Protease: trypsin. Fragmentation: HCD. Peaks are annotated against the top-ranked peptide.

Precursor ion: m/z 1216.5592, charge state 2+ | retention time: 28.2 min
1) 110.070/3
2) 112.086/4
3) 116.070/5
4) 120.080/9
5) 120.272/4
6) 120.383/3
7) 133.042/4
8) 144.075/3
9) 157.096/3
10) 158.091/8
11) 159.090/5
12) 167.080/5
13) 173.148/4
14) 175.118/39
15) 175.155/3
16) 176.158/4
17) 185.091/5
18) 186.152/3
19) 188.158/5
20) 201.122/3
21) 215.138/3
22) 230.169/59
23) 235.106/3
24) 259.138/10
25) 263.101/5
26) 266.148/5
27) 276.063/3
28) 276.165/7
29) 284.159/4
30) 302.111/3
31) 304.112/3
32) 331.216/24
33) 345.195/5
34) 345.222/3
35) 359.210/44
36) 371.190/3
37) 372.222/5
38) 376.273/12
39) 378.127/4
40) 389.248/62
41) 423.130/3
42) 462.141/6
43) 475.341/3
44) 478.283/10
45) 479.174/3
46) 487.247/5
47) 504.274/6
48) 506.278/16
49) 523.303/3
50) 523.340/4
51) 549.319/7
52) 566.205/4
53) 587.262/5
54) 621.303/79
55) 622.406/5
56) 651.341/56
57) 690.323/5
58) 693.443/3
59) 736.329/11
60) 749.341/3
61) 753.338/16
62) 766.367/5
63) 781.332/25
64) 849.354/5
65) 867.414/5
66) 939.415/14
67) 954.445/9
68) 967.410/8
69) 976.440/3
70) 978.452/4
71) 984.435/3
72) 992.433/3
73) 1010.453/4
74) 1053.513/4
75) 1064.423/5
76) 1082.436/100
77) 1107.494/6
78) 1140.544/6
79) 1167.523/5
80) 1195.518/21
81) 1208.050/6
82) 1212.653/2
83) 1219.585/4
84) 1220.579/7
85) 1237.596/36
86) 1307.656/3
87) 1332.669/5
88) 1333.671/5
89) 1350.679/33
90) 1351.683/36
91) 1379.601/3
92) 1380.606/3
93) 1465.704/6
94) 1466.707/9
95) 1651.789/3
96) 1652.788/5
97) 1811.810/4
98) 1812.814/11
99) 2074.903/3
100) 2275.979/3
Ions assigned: immonium R-NH3 = 112.086 | immonium F = 120.080 | immonium C(cam) = 133.042 | internal PS-CO = 157.096 | y1-NH3 = 158.091 | immonium W = 159.090 | internal PS-H2O = 167.080 | y1 = 175.118 | internal PS = 185.091 | internal LT = 215.138 | whole tag = 230.169 | internal FD-CO = 235.106 | y2-NH3 = 259.138 | internal FD = 263.101 | internal PSV-H2O = 266.148 | internal DC(cam) = 276.063 | y2 = 276.165 | internal PSV = 284.159 | internal WD = 302.111 | internal STD = 304.112 | a1 = 331.216 | b1 = 359.210 | internal PSVS = 371.190 | y3-NH3 = 372.222 | internal DFD = 378.127 | y3 = 389.248 | internal FDC(cam) = 423.130 | internal DC(cam)W = 462.141 | a2 = 478.283 | internal TDFD = 479.174 | y4-NH3 = 487.247 | y4 = 504.274 | b2 = 506.278 | internal PSVSTD = 587.262 | b3 = 621.303 | y5 = 651.341 | y6-NH3 = 749.341 | a4 = 753.338 | y6 = 766.367 | b4 = 781.332 | y7 = 867.414 | a5 = 939.415 | y8 = 954.445 | b5 = 967.410 | y9 = 1053.513 | b6-H2O = 1064.423 | b6 = 1082.436 | y10 = 1140.544 | a7 = 1167.523 | b7 = 1195.518 | parent-NH3(2+) = 1208.050 | y11-H2O = 1219.585 | y11-NH3 = 1220.579 | y11 = 1237.596 | y12-H2O = 1332.669 | y12-H2O+i = 1333.671 | y12 = 1350.679 | y12+i = 1351.683 | b9 = 1379.601 | b9+i = 1380.606 | y13 = 1465.704 | y13+i = 1466.707 | y14 = 1651.789 | y14+i = 1652.788 | y15 = 1811.810
Suggested sequence: (tmt)-EFDC(cam)WDLPSVSTDFDLTR
Chance of being right: 0.99
Modified residues: a TMT 6/10/11-plex tag on the N-terminus and carbamidomethylation on C4
Calculated monoisotopic mass: 2431.1205 Da
Precursor error: -6.8 ppm
Explained intensity: 85%
Bond coverage: 17 of 17
Measured neutral mass: 2431.104 Da
Order not fixed by the main ion series: none